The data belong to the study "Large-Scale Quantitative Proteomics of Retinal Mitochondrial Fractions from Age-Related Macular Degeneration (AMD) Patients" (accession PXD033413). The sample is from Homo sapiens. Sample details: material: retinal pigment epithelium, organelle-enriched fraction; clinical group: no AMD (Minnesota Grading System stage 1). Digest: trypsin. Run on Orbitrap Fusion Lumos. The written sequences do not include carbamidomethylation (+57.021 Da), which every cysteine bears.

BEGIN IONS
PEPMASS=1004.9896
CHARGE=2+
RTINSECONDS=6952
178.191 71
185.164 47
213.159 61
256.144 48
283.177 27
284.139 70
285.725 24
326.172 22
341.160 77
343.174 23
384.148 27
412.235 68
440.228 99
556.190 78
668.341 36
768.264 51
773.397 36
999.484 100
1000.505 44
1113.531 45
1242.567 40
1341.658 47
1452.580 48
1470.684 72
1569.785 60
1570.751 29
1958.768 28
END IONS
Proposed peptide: PWGVVEVENPEHNDFLK
Assignment confidence: 99%
Molecular formula: C92H133N23O28 | Calculated mass: 2007.9690 Da | Backbone bonds with an ion: 9 of 16 | From protein: Septin-2 (SEPTIN2, Q15019) | Neutral mass: 2007.965 Da | Termini: one end was not made by the enzyme | Order not fixed by the main ion series: P1-W2, P10-E11, H12-K17
Fragment matches: 773.397 y(6), 999.484 y(8), 1113.531 y(9), 1242.567 y(10), 1341.658 y(11), 1470.684 y(12), 284.139 b(2), 341.160 b(3), 440.228 b(4), 668.341 b(6), 256.144 a(2), 412.235 a(4), 343.174 int(WGV)